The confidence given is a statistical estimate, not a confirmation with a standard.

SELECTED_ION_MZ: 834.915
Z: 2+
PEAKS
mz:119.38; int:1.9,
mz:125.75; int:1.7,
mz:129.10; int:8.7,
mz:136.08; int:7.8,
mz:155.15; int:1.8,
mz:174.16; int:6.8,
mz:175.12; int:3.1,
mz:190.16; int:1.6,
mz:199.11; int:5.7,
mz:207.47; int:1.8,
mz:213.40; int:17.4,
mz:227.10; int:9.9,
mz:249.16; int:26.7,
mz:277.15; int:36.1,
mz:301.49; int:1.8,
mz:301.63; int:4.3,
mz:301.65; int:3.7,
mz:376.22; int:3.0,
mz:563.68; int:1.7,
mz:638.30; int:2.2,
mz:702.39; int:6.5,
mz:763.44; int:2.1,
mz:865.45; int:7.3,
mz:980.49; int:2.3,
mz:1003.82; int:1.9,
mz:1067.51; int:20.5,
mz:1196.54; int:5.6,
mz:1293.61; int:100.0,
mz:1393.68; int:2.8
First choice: YLVPESDYSNNIVR
Match confidence: 0.99
PTMs: none
Formula: C74H113N19O25
Explained intensity: 80%
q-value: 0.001
Source protein: Lysyl oxidase homolog (lox.S, A0A1L8HR08)
Protein positions: 389-402
Taxon: Xenopus laevis
Precursor neutral mass: 1667.815 Da
Peptide ends: one end was not made by the enzyme
Order taken from the database: Y1-L2, S9-V13
Peak labels:
ion	m/z
imm Y	136.08
y(1)	175.12
int. PE-CO	199.11
int. PE	227.10
a(2)	249.16
b(2)	277.15
b(3)	376.22
y(11)-H2O^2+	638.30
y(6)	702.39
y(7)	865.45
y(8)	980.49
y(9)	1067.51
y(10)	1196.54
y(11)	1293.61

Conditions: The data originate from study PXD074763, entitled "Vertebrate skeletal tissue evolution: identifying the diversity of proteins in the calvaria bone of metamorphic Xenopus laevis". organism=Xenopus laevis. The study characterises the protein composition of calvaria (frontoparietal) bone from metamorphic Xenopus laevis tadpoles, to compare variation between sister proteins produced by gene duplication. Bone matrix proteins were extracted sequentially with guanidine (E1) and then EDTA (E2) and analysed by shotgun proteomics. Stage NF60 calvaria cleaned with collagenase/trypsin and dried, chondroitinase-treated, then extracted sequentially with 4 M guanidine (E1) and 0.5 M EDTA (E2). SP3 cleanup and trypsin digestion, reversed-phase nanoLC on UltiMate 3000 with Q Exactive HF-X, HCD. Sample conditions: material: calvaria bone (frontoparietal); time: stage NF60 (metamorphic tadpole). Digest: trypsin. Spectra from Q Exactive HF-X. Fragment m/z values are singly charged equivalents where a charge could be assigned, and as recorded otherwise.